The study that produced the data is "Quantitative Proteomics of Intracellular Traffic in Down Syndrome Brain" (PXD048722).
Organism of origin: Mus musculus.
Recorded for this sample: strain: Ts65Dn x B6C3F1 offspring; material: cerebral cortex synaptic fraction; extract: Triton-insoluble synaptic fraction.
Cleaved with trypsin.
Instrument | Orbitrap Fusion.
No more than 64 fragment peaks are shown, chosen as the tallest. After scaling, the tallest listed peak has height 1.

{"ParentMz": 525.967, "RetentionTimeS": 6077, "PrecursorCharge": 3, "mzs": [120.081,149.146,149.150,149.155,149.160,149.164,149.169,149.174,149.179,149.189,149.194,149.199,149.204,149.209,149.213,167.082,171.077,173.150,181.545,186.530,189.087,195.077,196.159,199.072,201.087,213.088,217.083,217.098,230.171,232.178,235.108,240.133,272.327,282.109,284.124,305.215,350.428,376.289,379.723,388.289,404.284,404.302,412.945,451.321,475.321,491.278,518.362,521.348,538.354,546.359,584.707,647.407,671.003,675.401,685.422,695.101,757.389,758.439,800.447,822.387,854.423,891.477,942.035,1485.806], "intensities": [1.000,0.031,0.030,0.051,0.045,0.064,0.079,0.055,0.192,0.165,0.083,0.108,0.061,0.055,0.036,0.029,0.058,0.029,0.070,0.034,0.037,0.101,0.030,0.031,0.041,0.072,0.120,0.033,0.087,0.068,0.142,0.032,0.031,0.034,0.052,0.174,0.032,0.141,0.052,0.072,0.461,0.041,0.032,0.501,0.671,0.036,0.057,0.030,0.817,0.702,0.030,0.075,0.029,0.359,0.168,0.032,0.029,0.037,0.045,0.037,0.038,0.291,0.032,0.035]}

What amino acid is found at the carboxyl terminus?
Lysine, i.e. K.

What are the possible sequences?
{"[+304.2071]-VAAETDFSK[+304.2071]": "very high"}

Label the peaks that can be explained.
{"imm. F": 120.081, "y2": 538.354, "b3": 546.359, "b2": 475.321, "y1": 451.321, "b1": 404.284, "b4": 675.401, "b6": 891.477, "tag ion": 305.215, "y3": 685.422, "int FS": 235.108, "a1": 376.289, "int TD": 217.083, "a4": 647.407, "a3": 518.362, "y4": 800.447, "int AE": 201.087, "int TD-CO": 189.087, "b5-H2O": 758.439, "int FS-H2O": 217.098, "int TD-H2O": 199.072}

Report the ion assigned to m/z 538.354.
Identity of m/z 538.354: y2 - the last 2 residues (SK), charge 1+.

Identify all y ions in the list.
y1, y2, y3 and y4.

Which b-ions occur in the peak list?
b1, b2, b3, b4 and b6.

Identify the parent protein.
SRC kinase signaling inhibitor 1 (Srcin1, Q9QWI6), residues 915 to 923.